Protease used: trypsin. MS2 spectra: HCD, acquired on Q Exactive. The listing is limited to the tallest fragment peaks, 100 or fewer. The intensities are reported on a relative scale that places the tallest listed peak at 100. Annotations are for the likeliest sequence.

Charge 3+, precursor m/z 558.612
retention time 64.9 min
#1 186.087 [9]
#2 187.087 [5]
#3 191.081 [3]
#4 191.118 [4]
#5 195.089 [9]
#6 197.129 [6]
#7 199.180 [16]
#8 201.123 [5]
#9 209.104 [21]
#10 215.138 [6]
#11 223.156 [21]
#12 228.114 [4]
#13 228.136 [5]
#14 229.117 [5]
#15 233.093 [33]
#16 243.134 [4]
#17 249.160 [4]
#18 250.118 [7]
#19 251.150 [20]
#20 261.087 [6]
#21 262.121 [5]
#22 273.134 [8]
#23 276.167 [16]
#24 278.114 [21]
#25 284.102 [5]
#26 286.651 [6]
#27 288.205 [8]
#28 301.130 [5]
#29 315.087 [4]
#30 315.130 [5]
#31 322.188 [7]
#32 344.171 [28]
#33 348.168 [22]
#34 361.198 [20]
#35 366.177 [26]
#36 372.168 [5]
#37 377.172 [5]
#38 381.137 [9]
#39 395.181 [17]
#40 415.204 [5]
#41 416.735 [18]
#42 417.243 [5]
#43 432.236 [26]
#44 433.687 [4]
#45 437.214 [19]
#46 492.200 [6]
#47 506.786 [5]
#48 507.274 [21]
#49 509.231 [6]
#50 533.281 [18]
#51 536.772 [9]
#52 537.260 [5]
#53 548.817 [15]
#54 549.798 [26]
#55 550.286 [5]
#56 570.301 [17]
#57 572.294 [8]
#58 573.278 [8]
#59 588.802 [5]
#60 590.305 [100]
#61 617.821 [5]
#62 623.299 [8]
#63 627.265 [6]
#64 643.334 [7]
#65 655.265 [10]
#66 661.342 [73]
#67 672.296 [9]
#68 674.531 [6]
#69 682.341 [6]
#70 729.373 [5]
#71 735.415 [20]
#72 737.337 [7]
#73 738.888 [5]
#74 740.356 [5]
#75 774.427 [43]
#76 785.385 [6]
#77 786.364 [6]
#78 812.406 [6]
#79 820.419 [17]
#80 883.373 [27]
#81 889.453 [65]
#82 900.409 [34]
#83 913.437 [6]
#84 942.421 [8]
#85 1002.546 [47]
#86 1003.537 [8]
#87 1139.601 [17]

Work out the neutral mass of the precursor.
A neutral mass of 1672.814 Da follows from (m/z − 1.00728) × 3.

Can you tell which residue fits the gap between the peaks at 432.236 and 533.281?
The difference is 101.045, which corresponds to threonine (T), residue mass 101.048.

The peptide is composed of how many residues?
14 residues long.

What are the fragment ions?
| m/z | ion |
|---|---|
| 361.198 | y2 +WR |
| 432.236 | y3 +A |
| 533.281 | y4 +T |
| 590.305 | y5 +G |
| 661.342 | y6 +A |
| 774.427 | y7 +I |
| 889.453 | y8 +D |
| 1002.546 | y9 +L |
| 1139.601 | y10 +H |
| 570.301 | y10²⁺ |
| 278.114 | b2 +YN |
| 672.296 | b5 +WAH |
| 900.409 | b7 +LD |
| 344.171 | y2-NH3 |
| 415.204 | y3-NH3 |
| 572.294 | y5-H2O |
| 573.278 | y5-NH3 |
| 286.651 | y5-H2O²⁺ |
| 643.334 | y6-H2O |
| 261.087 | b2-NH3 |
| 655.265 | b5-NH3 |
| 883.373 | b7-NH3 |
| 250.118 | a2 |
| 201.123 | int. LD-CO |
| 209.104 | int. AH |
| 223.156 | int. HL-CO |
| 229.117 | int. LD |
| 251.150 | int. HL |
| 273.134 | int. NW-CO |
| 301.130 | int. NW |
| 322.188 | int. AHL |
| 366.177 | int. HLD |
| 372.168 | int. NWA |
| 395.181 | int. WAH |
| 437.214 | int. AHLD |

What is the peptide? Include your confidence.
1. YNWAHLDIAGTAWR, probability 0.99

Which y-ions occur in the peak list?
y2, y3, y4, y5, y6, y7, y8, y9 and y10.

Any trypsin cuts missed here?
Zero.